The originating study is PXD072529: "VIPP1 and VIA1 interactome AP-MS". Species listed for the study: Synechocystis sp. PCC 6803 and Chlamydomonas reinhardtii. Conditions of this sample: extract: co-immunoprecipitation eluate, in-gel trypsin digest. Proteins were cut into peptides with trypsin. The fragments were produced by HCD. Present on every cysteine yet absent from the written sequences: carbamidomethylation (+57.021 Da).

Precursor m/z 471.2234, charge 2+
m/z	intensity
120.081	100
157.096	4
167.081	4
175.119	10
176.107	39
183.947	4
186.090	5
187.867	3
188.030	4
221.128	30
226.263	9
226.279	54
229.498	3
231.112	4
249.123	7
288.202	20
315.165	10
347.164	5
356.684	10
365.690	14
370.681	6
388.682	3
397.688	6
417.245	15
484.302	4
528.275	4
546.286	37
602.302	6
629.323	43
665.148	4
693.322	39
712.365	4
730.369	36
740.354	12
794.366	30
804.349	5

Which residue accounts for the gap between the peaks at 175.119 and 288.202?
Subtraction gives 113.083, which matches the residue mass of leucine or isoleucine (L/I) (113.084).

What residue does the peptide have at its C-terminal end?
Arginine, symbol R.

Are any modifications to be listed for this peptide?
Yes, the following: oxidation on M3.

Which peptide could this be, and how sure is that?
FTM(+15.99)EEIR
Posterior probability: 99%

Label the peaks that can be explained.
120.081 Imm-F; 629.323 y5-64; 693.322 y5; 546.286 y4; 730.369 y6-64; 221.128 a2; 794.366 y6; 288.202 y2; 417.245 y3; 365.690 y6-64^2; 175.119 y1; 315.165 y5-64^2; 249.123 b2; 397.688 y6^2; 347.164 y5^2; 231.112 b2-18; 528.275 y4-18; 388.682 y6-18^2

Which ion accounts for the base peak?
m/z: 120.081 | Ion: Imm-F | Description: the immonium ion of phenylalanine

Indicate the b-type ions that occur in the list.
b2.